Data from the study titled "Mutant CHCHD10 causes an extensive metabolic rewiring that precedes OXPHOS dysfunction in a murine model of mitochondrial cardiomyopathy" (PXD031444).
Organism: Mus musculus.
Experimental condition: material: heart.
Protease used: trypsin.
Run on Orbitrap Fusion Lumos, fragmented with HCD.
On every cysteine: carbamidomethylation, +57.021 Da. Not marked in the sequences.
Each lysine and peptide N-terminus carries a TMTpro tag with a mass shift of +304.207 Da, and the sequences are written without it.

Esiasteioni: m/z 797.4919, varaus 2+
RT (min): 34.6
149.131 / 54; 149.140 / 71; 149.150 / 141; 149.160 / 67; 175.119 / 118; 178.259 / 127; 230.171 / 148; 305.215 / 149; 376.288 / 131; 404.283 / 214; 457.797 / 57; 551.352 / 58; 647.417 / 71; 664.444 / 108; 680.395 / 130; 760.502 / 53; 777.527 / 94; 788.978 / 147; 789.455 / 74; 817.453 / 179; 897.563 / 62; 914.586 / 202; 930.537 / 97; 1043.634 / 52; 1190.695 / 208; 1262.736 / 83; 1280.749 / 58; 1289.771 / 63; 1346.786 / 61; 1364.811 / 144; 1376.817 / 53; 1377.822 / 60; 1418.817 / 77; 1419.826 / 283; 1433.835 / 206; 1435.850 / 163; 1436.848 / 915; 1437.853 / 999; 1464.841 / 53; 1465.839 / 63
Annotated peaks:
| m/z | ion |
|---|---|
| 175.12 | y1 |
| 664.44 | y3 |
| 777.53 | y4 |
| 914.59 | y5 |
| 457.80 | y5^2+ |
| 1043.63 | y6 |
| 1190.70 | y7 |
| 404.28 | b1 |
| 551.35 | b2 |
| 680.40 | b3 |
| 817.45 | b4 |
| 930.54 | b5 |
| 647.42 | y3-NH3 |
| 760.50 | y4-NH3 |
| 897.56 | y5-NH3 |
| 376.29 | a1 |
| 789.46 | a4 |
| 788.98 | p-NH3^2+ |
| 305.22 | intact tag |
Candidate sequences:
#1 VFEHIGKR, probability 99%
PTMs: only the fixed ones
Monoisotopic mass: 1592.9648 Da
Mass error: +2.8 ppm
Explained intensity: 36%
Cleavages seen: 6 of 7
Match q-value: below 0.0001
Stretches of unproven order: G6-K7